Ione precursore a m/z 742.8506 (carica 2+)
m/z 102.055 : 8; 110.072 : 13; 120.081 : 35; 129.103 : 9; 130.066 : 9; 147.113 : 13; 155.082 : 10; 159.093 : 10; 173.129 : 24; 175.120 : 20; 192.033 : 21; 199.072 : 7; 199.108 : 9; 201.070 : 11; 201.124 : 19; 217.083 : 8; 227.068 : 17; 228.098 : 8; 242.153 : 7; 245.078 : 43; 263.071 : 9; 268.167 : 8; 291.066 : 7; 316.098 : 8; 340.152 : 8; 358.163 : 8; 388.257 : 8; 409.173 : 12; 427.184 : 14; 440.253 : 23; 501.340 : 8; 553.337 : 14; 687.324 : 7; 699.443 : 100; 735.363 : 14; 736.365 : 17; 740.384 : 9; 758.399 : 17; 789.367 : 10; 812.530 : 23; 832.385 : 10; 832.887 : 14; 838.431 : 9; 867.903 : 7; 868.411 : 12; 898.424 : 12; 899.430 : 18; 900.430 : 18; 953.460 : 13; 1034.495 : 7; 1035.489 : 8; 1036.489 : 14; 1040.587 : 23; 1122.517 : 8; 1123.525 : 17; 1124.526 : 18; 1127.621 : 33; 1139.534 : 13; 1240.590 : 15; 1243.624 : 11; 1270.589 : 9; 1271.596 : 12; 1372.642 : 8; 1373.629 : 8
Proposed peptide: FPTWDQLQYMR
P(correct): 90%
Modifications: none | Formula: C69H97N17O18S | Theoretical neutral mass: 1483.6918 Da | Precursor error: -3.5 ppm | Explained intensity: 13% | Bond coverage: 5 of 10 | Protein: Putative redox protein FMP46, mitochondrial (FMP46, P36141) | Location: 50-60 | Species: Saccharomyces cerevisiae | Order not shown by the fragments: F1-P2, Q6-M10
Fragment assignments: immonium F 120.081 | immonium W 159.093 | y1 175.120 | y6 838.431 | y7 953.460 | y8-NH3 1122.517 | y8 1139.534 | y9 1240.590

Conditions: The sample was taken from Saccharomyces cerevisiae. Sample conditions: material: mitochondria; method: Orbitrap Exploris 480, DDA positive mode. Proteolysis was carried out with trypsin.